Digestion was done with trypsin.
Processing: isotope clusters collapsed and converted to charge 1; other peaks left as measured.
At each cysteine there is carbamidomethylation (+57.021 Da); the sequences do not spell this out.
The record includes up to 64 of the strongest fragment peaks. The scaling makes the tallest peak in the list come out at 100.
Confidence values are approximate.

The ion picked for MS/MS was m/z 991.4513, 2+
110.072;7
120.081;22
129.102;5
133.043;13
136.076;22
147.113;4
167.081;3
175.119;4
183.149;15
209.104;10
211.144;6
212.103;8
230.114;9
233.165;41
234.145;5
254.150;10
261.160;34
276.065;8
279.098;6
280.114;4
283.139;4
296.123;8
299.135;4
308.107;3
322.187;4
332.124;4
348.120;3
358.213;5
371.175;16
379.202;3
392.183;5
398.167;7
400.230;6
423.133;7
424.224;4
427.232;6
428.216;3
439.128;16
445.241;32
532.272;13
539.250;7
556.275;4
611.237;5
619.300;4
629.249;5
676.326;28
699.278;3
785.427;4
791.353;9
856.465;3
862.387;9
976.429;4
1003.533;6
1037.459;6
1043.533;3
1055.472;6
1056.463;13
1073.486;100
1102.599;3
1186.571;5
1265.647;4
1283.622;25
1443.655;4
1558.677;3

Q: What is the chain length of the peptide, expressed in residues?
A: The peptide has 18 residues.

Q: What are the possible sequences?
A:
1. FLYDCPIPNADGSSPNSK, firm

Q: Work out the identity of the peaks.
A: [(120.081, "immonium F"), (129.102, "y1-H2O+"), (133.043, "immonium C(cam)"), (136.076, "immonium Y"), (147.113, "y1+"), (183.149, "internal PI-CO"), (211.144, "internal PI"), (212.103, "internal PN"), (233.165, "a2+"), (234.145, "y2+"), (261.160, "b2+"), (276.065, "internal DC"), (279.098, "internal YD"), (283.139, "internal PNA"), (299.135, "internal SPN"), (371.175, "internal CPI"), (392.183, "internal LYD"), (398.167, "internal PNAD"), (424.224, "b3+"), (427.232, "y4-H2O+"), (428.216, "y4-NH3+"), (439.128, "internal YDC"), (445.241, "y4+"), (532.272, "y5+"), (539.250, "b4+"), (619.300, "y6+"), (676.326, "y7+"), (699.278, "b5+"), (791.353, "y8+"), (862.387, "y9+"), (976.429, "y10+"), (1055.472, "y11-H2O+"), (1056.463, "y11-NH3+"), (1073.486, "y11+"), (1186.571, "y12+"), (1283.622, "y13+"), (1443.655, "y14+"), (1558.677, "y15+")]

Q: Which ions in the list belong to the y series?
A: y1, y2, y4, y5, y6, y7, y8, y9, y10, y11, y12, y13, y14 and y15.

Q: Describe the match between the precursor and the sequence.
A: Theoretical m/z 991.4516; mass error -0.4 ppm.